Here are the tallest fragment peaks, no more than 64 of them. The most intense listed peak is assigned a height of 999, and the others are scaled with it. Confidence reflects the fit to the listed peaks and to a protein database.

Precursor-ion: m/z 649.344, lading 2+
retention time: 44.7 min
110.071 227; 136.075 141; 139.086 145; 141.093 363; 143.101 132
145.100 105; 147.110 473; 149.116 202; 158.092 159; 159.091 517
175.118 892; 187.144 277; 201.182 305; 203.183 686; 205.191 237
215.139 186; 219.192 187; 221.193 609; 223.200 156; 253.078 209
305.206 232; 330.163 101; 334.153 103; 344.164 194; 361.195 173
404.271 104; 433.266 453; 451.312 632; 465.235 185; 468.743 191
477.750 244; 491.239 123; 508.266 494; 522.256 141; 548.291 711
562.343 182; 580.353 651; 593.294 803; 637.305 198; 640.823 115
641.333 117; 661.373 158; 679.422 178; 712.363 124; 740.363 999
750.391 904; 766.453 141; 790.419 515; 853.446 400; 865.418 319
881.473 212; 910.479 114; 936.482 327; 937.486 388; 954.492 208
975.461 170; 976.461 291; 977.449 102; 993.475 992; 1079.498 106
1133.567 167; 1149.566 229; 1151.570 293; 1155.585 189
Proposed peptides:
- (itraq8)-QDLEFWR	about even
- (itraq8)-QDIEFWR	about even
Measured neutral mass: 1296.673 Da
Peak annotations, assuming the first: 175.118 = y1, 361.195 = y2, 508.266 = y3, 637.305 = y4, 750.391 = y5, 865.418 = y6, 433.266 = b1, 548.291 = b2, 661.373 = b3, 790.419 = b4, 937.486 = b5, 158.092 = y1-NH3, 344.164 = y2-NH3, 491.239 = y3-NH3, 640.823 = precursor-NH3++, 159.091 = Imm-W
Further peaks fit a co-eluting peptide: (itraq8)-C(cam)GAFITLDSVEK(itraq8) (3+, m/z 650.02): 451.312 = y1, 580.353 = y2, 593.294 = b3, 679.422 = y3, 740.363 = b4, 766.453 = y4, 853.446 = b5, 954.492 = b6

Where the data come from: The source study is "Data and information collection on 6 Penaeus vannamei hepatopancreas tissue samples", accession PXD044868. Derived from Penaeus vannamei. Sample details: material: hepatopancreas; treatment: white spot syndrome virus infection; time: 12 h post infection. The protease here was trypsin. Acquired on Q Exactive HF.